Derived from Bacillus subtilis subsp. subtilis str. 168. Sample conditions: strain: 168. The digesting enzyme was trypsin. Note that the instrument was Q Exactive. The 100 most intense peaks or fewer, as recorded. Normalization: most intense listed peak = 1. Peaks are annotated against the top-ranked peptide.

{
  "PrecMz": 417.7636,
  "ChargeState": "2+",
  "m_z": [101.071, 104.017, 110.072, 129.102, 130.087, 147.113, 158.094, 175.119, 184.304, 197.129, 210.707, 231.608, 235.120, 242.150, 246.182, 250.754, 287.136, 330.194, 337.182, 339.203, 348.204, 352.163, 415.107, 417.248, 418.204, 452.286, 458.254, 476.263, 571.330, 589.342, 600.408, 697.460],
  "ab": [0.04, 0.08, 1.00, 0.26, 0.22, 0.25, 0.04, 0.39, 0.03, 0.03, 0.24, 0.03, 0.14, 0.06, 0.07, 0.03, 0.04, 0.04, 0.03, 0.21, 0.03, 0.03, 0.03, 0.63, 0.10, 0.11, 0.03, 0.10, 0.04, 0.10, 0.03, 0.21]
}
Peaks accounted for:
* 147.113 = y1+ +K
* 246.182 = y2+ +V
* 600.408 = y5+ +LQI
* 697.460 = y6+ +P
* 235.120 = b2+ +HP
* 348.204 = b3+ +L
* 476.263 = b4+ +Q
* 589.342 = b5+ +I
* 129.102 = y1-H2O+
* 130.087 = y1-NH3+
* 330.194 = b3-H2O+
* 458.254 = b4-H2O+
* 242.150 = int(LQ)
* 339.203 = int(PLQ)
* 452.286 = int(PLQI)
* 101.071 = imm. Q
* 110.072 = imm. H
Suggested sequence: HPLQIVK - very high
Mods: none | Formula: C39H67N11O9 | Monoisotopic mass: 833.5123 Da | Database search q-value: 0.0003 | Source protein: tRNA hydroxylation protein P1 (trhP1, O32034) | Location: 399-405 | Neutral mass: 833.513 Da